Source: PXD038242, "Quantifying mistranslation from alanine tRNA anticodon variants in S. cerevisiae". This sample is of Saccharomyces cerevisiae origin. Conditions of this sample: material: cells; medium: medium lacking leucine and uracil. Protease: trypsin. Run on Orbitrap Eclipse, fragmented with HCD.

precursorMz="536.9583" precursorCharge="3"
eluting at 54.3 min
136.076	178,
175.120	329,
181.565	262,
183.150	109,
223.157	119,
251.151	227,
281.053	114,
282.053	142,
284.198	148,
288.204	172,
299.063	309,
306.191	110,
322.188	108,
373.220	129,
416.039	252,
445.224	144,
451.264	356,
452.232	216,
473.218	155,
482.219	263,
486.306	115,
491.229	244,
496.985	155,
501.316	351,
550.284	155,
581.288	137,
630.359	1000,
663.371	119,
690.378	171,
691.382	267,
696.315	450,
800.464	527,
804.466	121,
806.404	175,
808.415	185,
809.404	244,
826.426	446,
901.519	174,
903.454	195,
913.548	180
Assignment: HLAC[Carbamidomethyl]VDLK[Acetyl]ENVLR - secure, 99%
Elemental formula: C69H117N21O21S | Theoretical neutral mass: 1607.8454 Da | Precursor mass error: +4.8 ppm | Matched intensity: 46% | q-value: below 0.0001 | Protein: DNA damage-inducible protein 1 (DDI1, P40087) | Organism: Saccharomyces cerevisiae | Residues whose order the peaks leave open: H1-L2, N10-V11
Peak labels:
175.120	y1
288.204	y2
501.316	y4
630.359	y5
800.464	y6
913.548	y7
251.151	b2
322.188	b3
482.219	b4
581.288	b5
696.315	b6
809.404	b7
223.157	a2
284.198	LK[Acetyl] internal